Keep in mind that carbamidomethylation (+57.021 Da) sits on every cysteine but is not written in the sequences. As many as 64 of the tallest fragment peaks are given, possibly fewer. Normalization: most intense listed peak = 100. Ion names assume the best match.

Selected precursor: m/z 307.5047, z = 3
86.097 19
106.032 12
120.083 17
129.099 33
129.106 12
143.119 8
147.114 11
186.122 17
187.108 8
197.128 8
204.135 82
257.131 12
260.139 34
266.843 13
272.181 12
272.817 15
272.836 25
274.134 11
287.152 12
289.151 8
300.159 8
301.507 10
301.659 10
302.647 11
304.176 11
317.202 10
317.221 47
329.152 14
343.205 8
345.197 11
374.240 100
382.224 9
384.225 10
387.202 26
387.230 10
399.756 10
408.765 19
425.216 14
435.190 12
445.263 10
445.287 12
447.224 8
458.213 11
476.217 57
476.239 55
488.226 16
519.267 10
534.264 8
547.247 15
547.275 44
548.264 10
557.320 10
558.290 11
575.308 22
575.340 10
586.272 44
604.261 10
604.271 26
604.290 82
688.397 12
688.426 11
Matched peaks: [(374.240, "y(4)"), (204.135, "y(2)"), (604.290, "b(6)"), (476.217, "b(4)"), (317.221, "y(3)"), (586.272, "b(6)-H2O"), (86.097, "immonium L/I"), (120.083, "immonium F"), (287.152, "b(2)-NH3"), (274.134, "b(5)++"), (147.114, "y(1)"), (302.647, "b(6)++"), (304.176, "b(2)"), (458.213, "b(4)-H2O"), (300.159, "y(7)-H2O++"), (187.108, "y(2)-NH3")]
Best candidate: FRGDAGLGK
Reliability: 0.99
Precursor error: +5.1 ppm | Backbone bonds with an ion: 6 of 8 | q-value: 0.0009 | Source protein: Gamma-interferon-inducible protein 16 (IFI16, Q16666)

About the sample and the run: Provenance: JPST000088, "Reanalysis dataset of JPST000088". Sample origin: Homo sapiens. Raw data were re-searched with three search engines and a combined score under target-decoy FDR control. Runs are repeated analyses of the same fibroblast line, with no experimental groups. Protease for the digest: trypsin. Tandem mass spectra were obtained on TripleTOF 5600.